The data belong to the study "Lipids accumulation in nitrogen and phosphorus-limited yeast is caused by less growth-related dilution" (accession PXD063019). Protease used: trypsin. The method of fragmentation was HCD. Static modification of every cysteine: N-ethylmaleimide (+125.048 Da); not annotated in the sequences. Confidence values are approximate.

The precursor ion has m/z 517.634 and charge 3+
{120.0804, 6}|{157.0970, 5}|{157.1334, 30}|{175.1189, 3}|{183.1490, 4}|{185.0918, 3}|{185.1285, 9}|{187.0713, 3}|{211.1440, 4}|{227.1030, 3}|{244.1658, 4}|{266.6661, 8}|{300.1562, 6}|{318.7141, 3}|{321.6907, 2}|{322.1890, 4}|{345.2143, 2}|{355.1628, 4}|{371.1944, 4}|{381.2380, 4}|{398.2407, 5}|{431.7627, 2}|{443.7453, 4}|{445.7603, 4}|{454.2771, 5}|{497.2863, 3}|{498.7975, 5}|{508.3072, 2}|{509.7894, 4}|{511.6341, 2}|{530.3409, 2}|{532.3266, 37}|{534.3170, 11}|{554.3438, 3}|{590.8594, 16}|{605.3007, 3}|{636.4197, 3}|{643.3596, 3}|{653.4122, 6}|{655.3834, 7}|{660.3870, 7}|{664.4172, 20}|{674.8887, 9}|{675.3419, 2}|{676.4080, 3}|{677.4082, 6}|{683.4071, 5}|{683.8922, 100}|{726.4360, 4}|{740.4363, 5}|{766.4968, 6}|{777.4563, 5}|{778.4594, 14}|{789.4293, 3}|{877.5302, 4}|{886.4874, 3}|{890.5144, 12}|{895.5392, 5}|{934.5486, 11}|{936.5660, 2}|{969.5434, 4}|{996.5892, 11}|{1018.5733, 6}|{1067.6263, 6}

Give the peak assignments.
y2 +PK (244.17) | y4 +PG (398.24) | y5 +R (554.34) | y6 +V (653.41) | y7 +I (766.50) | y8 +E (895.54) | y9 +T (996.59) | y9(2+) (498.80) | y10 +A (1067.63) | y10(2+) (534.32) | y11(2+) +L (590.86) | y12(2+) +E (655.38) | y13(2+) +G (683.89) | y14(2+) +L (740.44) | b2 +AL (185.13) | b4 +GE (371.19) | y8-H2O (877.53) | y13-H2O(2+) (674.89) | a2 (157.13) | precursor-H2O(3+) (511.63) | internal-GE (187.07) | internal-LGE (300.16)

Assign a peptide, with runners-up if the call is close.
ALGELATEIVRPGPK
ID confidence: very high

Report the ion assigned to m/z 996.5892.
The signal at m/z 996.5892 corresponds to y9, namely the last 9 residues (TEIVRPGPK), charge 1+.

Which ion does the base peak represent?
m/z 683.8922 is due to y13(2+), that is, the last 13 residues (GELATEIVRPGPK), charge 2+.

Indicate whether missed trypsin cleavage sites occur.
The peptide contains none.